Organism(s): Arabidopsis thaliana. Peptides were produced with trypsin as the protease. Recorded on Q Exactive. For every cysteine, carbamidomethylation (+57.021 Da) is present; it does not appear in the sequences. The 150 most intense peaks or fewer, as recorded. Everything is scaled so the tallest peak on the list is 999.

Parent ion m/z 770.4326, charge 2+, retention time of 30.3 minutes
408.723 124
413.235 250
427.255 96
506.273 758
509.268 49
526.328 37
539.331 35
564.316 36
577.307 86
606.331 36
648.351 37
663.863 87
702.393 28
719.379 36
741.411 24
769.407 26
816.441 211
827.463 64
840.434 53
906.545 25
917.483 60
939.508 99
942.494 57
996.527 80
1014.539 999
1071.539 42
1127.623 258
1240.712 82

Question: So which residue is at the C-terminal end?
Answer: G, glycine.

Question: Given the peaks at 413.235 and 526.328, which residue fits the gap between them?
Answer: The step is 113.093; leucine or isoleucine (L/I) has residue mass 113.084 and matches it.

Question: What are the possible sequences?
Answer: EAVILPTPAAAPPHVG, very high

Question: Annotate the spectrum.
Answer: 408.723: y9++ | 413.235: b4 | 506.273: y5 | 526.328: b5 | 564.316: y12++ | 577.307: y6 | 648.351: y7 | 719.379: y8 | 816.441: y9 | 917.483: y10 | 996.527: y11-H2O | 1014.539: y11 | 1127.623: y12 | 1240.712: y13

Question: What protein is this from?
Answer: Vicilin-like seed storage protein At2g28490 (At2g28490, Q9SK09), residues 488 to 503; the same sequence is also encoded elsewhere (other genes: 4).